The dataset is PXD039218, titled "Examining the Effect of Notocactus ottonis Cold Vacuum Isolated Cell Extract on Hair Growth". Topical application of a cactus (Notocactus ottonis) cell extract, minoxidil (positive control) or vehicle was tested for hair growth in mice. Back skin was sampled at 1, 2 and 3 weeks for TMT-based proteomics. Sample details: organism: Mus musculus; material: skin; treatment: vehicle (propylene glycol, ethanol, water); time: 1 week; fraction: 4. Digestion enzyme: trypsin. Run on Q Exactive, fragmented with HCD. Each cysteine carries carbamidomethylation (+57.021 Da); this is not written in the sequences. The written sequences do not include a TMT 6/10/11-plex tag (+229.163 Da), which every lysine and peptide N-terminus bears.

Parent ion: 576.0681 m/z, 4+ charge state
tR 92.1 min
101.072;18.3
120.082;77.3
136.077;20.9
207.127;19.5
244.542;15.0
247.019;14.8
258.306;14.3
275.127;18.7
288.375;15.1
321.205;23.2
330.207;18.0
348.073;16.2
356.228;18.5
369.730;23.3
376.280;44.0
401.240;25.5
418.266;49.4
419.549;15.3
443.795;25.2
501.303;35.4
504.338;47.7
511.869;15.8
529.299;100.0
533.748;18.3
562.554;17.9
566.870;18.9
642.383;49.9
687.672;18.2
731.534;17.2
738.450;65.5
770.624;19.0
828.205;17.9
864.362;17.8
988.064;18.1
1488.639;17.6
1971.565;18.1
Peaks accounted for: 376.28 -> y1 | 504.34 -> y2 | 321.21 -> y3^2 | 738.45 -> y4 | 369.73 -> y4^2 | 401.24 -> b2 | 529.30 -> b3 | 642.38 -> b4 | 501.30 -> a3 | 101.07 -> immonium Q | 120.08 -> immonium F
Call: GNQLQEFAAMLMPHQK
Reliability: 0.90
Also possible: none
Explained intensity: 52%; Bonds covered: 7 of 15; Observed mass: 2300.243 Da; Stretches of unproven order: G1-N2, Q5-M12